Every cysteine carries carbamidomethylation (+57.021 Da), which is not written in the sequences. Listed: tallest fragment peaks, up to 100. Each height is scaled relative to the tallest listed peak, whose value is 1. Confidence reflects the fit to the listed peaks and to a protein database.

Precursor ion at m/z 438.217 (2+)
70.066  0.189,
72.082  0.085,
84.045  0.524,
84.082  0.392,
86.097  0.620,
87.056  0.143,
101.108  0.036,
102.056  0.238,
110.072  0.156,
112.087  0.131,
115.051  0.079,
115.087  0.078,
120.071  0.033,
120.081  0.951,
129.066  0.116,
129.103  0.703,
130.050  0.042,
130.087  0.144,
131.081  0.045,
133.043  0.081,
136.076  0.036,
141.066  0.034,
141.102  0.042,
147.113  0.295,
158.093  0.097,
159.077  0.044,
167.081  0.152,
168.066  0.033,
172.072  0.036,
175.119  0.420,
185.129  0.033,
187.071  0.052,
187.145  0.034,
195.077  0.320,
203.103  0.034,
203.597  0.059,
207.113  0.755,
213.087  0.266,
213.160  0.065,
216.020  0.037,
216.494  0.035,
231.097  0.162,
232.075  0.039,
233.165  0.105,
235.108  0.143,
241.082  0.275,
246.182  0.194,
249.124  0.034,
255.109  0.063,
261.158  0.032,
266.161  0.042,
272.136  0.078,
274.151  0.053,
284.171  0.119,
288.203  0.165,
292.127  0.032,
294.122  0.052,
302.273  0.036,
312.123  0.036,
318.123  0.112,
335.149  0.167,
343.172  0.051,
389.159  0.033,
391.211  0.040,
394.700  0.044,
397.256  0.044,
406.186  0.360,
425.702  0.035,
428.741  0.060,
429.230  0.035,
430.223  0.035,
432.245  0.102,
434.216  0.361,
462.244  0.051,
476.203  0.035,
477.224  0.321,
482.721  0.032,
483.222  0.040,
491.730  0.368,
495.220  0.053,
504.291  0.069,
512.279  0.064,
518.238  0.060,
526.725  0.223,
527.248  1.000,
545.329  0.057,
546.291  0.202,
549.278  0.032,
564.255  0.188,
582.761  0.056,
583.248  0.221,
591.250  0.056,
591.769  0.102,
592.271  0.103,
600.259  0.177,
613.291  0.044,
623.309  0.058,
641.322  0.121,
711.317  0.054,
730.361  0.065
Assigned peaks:
- y1+, 147.11
- y2+, 284.17
- y3+, 397.26
- y4+, 512.28
- y5+, 641.32
- y6++, 394.70
- b2+, 235.11
- y1-H2O+, 129.10
- y1-NH3+, 130.09
- y2-H2O+, 266.16
- y5-H2O+, 623.31
- b6-H2O+, 711.32
- a2+, 207.11
- internal-EDLH, 495.22
- immonium E-H2O, 84.05
- immonium K-NH3, 84.08
- immonium L/I, 86.10
- immonium K, 101.11
- immonium E, 102.06
- immonium H, 110.07
- immonium F, 120.08
Putative peptide: SFEDLHK
Match probability: 0.99
Lower-ranked matches: none
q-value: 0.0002
Stretches of unproven order: none

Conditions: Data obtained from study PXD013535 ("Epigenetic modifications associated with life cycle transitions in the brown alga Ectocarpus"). Sampled organism(s): Ectocarpus siliculosus. Experimental condition: strain: Ec32; material: histones from isolated nuclei; extract: acid-extracted histones, SDS-PAGE gel band, protease digest. The proteins had been digested by trypsin. MS/MS on Q Exactive HF-X, fragmentation by HCD.